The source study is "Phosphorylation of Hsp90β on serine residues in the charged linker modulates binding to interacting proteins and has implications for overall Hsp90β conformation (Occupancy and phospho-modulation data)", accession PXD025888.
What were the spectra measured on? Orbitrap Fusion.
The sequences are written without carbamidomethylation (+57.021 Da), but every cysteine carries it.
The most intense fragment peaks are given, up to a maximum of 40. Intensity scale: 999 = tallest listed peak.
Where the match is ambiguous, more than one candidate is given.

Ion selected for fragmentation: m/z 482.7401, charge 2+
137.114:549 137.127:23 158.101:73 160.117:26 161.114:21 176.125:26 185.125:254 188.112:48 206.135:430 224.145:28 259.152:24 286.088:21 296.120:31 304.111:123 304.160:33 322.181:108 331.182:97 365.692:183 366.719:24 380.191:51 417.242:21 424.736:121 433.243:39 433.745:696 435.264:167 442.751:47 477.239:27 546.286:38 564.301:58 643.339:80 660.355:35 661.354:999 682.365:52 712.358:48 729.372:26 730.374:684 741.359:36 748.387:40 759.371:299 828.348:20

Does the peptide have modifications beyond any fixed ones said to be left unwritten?
Yes, list a heavy SILAC label on K1, phosphorylation on S2 and a heavy SILAC label on R7.

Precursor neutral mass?
The neutral mass is 963.466 Da, from (m/z − 1.00728) × 2.

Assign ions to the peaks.
185.13 y1, 206.14 b2-98, 304.11 b2, 322.18 y2, 331.18 y5(2+), 365.69 y6-98(2+), 380.19 internal EIH, 433.75 precursor-98(2+), 435.26 y3, 477.24 internal PEIH, 546.29 y4-18, 564.30 y4, 643.34 y5-18, 661.35 y5, 682.37 b6-98, 730.37 y6-98, 828.35 y6

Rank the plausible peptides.
#1 K[Label:13C(6)15N(2)]S[Phospho]PEIHR[Label:13C(6)15N(4)] 0.99